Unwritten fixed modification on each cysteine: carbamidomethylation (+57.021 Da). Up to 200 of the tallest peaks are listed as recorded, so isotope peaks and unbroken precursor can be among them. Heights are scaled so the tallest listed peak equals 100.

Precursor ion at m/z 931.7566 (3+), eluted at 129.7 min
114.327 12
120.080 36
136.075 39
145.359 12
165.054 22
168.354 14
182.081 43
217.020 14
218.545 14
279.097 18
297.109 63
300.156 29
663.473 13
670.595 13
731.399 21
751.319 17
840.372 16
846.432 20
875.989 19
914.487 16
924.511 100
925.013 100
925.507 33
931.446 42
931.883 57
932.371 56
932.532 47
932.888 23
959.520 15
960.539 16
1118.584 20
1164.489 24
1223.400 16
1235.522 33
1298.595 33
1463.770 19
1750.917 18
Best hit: ANQDSGPGLSLEEFIAFEHPEEVDY
Confidence: 0.90
Runners-up: none
Mods: none
Molecular formula: C124H177N29O45
Calculated monoisotopic mass: 2792.2453 Da
Share of listed intensity explained: 29%
Taxon: Homo sapiens
Termini: one end was not made by the enzyme
Fragment matches: y2 297.11, y1 182.08, Imm-Y 136.08, Imm-F 120.08, y10 1235.52, b13 1298.60, y9 1164.49, y2-H2O 279.10, y6 751.32, b9 840.37

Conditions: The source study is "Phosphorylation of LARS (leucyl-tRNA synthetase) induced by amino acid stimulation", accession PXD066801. Sample source (organism): Homo sapiens. Proteolysis was carried out with trypsin. Measurements were performed with Orbitrap Eclipse as the instrument.